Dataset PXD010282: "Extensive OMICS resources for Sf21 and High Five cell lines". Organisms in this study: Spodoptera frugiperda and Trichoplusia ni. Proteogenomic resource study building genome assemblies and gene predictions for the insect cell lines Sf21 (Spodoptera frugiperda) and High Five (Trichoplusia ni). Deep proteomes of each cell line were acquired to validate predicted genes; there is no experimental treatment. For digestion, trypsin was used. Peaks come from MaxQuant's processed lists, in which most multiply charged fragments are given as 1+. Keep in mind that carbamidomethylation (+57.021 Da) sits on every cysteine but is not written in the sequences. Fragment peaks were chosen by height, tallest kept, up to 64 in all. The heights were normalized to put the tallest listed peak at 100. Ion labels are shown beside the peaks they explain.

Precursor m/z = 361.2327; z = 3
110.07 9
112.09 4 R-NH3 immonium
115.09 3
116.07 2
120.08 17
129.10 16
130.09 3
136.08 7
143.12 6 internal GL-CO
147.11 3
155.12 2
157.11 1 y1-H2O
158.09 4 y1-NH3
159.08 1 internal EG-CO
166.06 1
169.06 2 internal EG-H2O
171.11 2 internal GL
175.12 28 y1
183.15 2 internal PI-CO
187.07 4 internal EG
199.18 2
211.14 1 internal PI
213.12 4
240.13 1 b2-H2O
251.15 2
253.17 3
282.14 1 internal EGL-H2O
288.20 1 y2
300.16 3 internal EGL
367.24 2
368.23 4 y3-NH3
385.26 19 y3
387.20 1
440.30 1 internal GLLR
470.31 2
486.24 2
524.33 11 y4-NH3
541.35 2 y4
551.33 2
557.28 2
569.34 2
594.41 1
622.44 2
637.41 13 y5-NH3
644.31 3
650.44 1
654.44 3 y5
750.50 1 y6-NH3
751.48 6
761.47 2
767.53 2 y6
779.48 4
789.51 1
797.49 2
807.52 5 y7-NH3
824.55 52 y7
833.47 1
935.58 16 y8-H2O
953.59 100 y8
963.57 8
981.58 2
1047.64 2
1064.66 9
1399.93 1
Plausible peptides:
- KEGLLRPIR - 99%
Modifications: none | Chemical formula: C48H88N16O12 | Monoisotopic mass: 1080.6768 Da | Bond coverage: 8 of 8 | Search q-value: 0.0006 | Precursor neutral mass: 1080.676 Da | Order not fixed by the main ion series: none